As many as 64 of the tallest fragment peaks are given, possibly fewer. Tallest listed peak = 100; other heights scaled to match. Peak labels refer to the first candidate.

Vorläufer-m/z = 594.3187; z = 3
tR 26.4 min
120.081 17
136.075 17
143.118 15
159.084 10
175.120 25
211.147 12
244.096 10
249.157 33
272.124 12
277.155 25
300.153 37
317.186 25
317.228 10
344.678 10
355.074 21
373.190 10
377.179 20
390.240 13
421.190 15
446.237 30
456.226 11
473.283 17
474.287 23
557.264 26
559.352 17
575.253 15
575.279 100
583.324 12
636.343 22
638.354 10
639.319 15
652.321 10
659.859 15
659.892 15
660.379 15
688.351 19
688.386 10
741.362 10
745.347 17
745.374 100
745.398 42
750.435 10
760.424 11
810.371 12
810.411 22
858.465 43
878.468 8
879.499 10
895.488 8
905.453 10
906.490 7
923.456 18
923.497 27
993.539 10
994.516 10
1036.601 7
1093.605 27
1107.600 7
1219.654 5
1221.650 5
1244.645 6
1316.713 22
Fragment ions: 175.120 = y1 +R; 317.186 = y3 +AA; 446.237 = y4 +E; 575.279 = y5 +E; 688.351 = y6 +I; 344.678 = y6 2+; 745.374 = y7 +G; 373.190 = y7 2+; 858.465 = y8 +I; 1244.645 = y12; 277.155 = b2 +YL; 390.240 = b3 +L; 810.411 = b7; 923.497 = b8 +L; 1036.601 = b9 +I; 1093.605 = b10 +G; 557.264 = y5-H2O; 905.453 = b8-H2O; 249.157 = a2; 895.488 = a8; 272.124 = int. EAA; 300.153 = int. GEL; 120.081 = imm F; 136.075 = imm Y
Best match: YLLFSGELIGIEEAAR
Match probability: 99%
PTMs: none
Theoretical neutral mass: 1779.9407 Da
Mass error: -3.6 ppm
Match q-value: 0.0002
Residues whose order the peaks leave open: Y1-L2, S5-E7

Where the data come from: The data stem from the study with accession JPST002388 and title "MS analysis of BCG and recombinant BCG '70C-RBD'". The study checks expression of a recombinant fusion protein (MPB70 C-terminal region with the SARS-CoV-2 spike receptor-binding domain) in Mycobacterium bovis BCG. Culture filtrate and cell lysate of parental BCG and recombinant BCG 70C-RBD were separated by SDS-PAGE, and bands near 40 and 60 kDa were analysed by LC-MS/MS. For digestion, trypsin was used. The spectra were recorded on TripleTOF 5600.